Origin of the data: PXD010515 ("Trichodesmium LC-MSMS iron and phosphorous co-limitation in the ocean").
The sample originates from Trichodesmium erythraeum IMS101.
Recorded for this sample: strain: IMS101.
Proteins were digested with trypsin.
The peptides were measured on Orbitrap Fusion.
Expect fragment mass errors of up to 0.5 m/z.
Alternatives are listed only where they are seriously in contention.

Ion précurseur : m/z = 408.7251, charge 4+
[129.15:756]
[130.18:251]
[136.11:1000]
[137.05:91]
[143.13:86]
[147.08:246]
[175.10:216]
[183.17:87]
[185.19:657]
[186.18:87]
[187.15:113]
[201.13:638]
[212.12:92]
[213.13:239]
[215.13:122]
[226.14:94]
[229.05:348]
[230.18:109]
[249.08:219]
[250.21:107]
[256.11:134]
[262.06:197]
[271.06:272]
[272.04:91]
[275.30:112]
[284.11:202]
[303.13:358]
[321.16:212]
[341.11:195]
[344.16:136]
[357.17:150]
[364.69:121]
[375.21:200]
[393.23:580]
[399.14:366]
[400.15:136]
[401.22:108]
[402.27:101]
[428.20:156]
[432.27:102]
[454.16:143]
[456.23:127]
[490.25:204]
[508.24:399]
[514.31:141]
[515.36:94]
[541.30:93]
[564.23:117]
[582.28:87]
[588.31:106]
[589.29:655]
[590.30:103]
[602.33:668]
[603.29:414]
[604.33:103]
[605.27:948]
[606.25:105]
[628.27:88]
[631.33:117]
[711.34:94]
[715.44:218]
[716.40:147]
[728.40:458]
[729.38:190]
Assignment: YITKPWDPNELKK [99%]
Calculated mass: 1630.8719 Da
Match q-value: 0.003
Taxon: Trichodesmium erythraeum
Stretches of unproven order: Y1-D7, N9-L11
Peaks accounted for:
[129.15:756] [y1-H2O+]
[130.18:251] [none]
[136.11:1000] [immonium Y]
[137.05:91] [none]
[143.13:86] [none]
[147.08:246] [y1+]
[175.10:216] [none]
[183.17:87] [none]
[185.19:657] [none]
[186.18:87] [none]
[187.15:113] [none]
[201.13:638] [none]
[212.12:92] [none]
[213.13:239] [none]
[215.13:122] [none]
[226.14:94] [none]
[229.05:348] [none]
[230.18:109] [none]
[249.08:219] [a2+]
[250.21:107] [none]
[256.11:134] [none]
[262.06:197] [none]
[271.06:272] [none]
[272.04:91] [none]
[275.30:112] [y2+]
[284.11:202] [none]
[303.13:358] [none]
[321.16:212] [none]
[341.11:195] [none]
[344.16:136] [none]
[357.17:150] [none]
[364.69:121] [y6++]
[375.21:200] [none]
[393.23:580] [none]
[399.14:366] [none]
[400.15:136] [none]
[401.22:108] [none]
[402.27:101] [none]
[428.20:156] [none]
[432.27:102] [none]
[454.16:143] [none]
[456.23:127] [none]
[490.25:204] [none]
[508.24:399] [none]
[514.31:141] [none]
[515.36:94] [none]
[541.30:93] [none]
[564.23:117] [none]
[582.28:87] [none]
[588.31:106] [none]
[589.29:655] [none]
[590.30:103] [none]
[602.33:668] [none]
[603.29:414] [none]
[604.33:103] [none]
[605.27:948] [none]
[606.25:105] [none]
[628.27:88] [none]
[631.33:117] [y5+]
[711.34:94] [none]
[715.44:218] [none]
[716.40:147] [none]
[728.40:458] [y6+]
[729.38:190] [y6+ iso1]